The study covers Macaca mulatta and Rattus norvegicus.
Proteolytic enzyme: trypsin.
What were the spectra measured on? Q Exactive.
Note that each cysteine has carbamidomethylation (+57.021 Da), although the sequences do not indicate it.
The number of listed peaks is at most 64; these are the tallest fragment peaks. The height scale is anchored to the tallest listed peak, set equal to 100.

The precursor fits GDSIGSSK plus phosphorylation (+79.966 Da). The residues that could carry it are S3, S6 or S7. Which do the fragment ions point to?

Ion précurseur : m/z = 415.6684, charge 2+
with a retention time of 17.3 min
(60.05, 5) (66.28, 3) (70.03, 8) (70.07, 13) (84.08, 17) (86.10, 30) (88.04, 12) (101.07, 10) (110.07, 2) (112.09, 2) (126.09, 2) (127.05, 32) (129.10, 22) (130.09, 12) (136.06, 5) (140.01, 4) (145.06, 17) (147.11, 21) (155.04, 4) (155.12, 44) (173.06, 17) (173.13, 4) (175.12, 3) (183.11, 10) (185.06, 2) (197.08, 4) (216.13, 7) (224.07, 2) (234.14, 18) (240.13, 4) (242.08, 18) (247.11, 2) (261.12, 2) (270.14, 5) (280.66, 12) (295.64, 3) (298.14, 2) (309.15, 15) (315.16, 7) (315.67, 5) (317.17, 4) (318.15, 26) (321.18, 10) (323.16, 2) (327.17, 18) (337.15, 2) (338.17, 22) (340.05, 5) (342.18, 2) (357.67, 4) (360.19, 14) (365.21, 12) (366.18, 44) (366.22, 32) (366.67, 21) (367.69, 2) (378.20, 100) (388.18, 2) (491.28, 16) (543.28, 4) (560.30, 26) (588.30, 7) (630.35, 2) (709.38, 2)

Take y3 at 321.18, y4 at 378.20 and y5 at 491.28: this evidence fits S3 and not S6. Ion(s) y2 at 234.14, y4 at 378.20 and y5 at 491.28: match for S3, no match for S7. Position of the modification: S3. Written out: GDS(ph)IGSSK.

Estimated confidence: very high
Annotation: {"S immonium": 60.05, "K-NH3 immonium": 84.08, "L/I immonium": 86.10, "D immonium": 88.04, "y1-H2O": 129.10, "y1-NH3": 130.09, "a2": 145.06, "y1": 147.11, "b2-H2O": 155.04, "b2": 173.06, "y2-H2O": 216.13, "y2": 234.14, "b3-H3PO4": 242.08, "y6-H3PO4++": 280.66, "y3": 321.18, "y7-H3PO4++": 338.17, "b3": 340.05, "y4-H2O": 360.19, "y4": 378.20, "y5": 491.28, "y6-H3PO4": 560.30}